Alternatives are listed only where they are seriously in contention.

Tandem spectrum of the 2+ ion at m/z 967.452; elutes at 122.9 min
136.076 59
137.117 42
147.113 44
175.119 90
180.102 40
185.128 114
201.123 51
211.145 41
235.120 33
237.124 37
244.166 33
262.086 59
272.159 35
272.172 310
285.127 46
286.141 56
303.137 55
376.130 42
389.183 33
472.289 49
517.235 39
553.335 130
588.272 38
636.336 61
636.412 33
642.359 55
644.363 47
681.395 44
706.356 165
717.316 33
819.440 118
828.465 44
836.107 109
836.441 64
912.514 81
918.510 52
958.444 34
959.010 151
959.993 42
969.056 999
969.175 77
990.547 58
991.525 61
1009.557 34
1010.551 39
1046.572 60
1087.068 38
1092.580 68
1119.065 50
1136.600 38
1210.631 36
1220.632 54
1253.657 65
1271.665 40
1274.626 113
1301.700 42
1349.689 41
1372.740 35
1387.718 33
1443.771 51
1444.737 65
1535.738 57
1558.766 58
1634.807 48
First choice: M[Oxidation]NNNGLC[Nethylmaleimide]QVISM[Oxidation]TVPR
How sure: 0.99
Mods: oxidation on M1, N-ethylmaleimide on C7 and oxidation on M12
Calculated monoisotopic mass: 1932.8856 Da
Bonds covered: 12 of 15
Protein match: Coronin (coro, A0A0B4KEJ7)
Position in protein: 337-352
Species: Drosophila melanogaster
Residues the ladder does not order: M1-N2, S11-M12, T13-V14
Peak assignments:
m/z 175.119: y1+
m/z 272.172: y2+
m/z 472.289: y4+
m/z 706.356: y6+
m/z 819.440: y7+
m/z 918.510: y8+
m/z 1046.572: y9+
m/z 1274.626: y10+
m/z 1387.718: y11+
m/z 1444.737: y12+
m/z 1558.766: y13+
m/z 262.086: b2+
m/z 376.130: b3+
m/z 642.359: y6-CH4SO+
m/z 1210.631: y10-CH4SO+
m/z 958.444: prec-H2O++

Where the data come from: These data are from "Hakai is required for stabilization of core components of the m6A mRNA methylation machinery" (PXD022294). Species of origin: Drosophila melanogaster. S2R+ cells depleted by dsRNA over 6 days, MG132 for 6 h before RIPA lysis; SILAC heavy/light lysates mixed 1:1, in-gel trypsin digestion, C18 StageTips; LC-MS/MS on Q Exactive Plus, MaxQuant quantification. Experimental condition: strain: S2R+; material: cells; silac mix: Hakai knockdown (heavy) vs lacZ control knockdown (light), forward. The proteins were cleaved with trypsin. MS2 spectra: HCD, acquired on Q Exactive Plus.